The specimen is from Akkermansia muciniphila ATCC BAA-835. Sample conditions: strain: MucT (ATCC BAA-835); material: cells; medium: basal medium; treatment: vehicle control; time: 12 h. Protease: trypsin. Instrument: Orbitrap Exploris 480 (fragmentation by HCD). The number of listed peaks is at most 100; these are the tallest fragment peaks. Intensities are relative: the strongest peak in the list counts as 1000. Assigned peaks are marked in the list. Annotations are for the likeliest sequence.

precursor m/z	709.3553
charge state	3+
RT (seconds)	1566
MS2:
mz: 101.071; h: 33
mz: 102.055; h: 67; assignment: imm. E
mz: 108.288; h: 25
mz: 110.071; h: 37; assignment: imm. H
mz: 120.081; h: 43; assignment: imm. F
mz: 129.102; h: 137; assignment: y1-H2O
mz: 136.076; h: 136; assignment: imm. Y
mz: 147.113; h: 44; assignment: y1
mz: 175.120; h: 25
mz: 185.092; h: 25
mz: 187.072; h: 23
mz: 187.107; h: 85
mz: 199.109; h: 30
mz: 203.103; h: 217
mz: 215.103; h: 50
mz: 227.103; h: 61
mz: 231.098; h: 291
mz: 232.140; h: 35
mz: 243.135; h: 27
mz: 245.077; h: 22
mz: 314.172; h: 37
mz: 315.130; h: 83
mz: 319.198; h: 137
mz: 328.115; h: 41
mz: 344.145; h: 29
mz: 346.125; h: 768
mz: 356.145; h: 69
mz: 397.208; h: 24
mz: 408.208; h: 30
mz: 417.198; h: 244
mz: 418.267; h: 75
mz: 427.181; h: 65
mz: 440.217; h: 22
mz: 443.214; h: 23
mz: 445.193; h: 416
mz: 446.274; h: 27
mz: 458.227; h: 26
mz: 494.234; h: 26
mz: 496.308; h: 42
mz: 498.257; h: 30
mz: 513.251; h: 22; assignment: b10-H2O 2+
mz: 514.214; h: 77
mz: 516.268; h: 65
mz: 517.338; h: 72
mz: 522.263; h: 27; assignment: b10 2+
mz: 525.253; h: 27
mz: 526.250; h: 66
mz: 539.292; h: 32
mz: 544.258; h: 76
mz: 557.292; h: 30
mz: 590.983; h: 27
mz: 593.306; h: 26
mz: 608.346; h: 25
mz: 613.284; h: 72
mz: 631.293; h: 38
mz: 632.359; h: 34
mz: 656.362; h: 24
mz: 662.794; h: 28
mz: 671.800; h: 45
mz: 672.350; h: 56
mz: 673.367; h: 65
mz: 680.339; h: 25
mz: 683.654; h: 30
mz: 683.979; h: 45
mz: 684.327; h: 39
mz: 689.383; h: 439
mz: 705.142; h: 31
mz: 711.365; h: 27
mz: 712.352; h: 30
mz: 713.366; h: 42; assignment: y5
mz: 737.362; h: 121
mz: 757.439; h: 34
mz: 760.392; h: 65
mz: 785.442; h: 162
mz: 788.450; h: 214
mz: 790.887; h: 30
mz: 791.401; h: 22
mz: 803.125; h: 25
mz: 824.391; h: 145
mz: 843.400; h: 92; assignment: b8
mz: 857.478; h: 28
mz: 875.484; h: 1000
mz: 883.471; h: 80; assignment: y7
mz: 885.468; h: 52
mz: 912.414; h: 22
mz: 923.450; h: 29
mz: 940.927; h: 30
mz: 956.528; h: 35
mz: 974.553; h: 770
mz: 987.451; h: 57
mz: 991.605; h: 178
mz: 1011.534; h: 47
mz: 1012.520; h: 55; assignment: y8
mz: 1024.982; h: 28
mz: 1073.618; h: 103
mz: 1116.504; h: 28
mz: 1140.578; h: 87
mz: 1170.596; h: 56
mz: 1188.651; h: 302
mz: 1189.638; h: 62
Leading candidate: SSFHSSPLLSAEGIC[+71.0371]KTYK
P(correct): 0.30
Observed mass: 2125.044 Da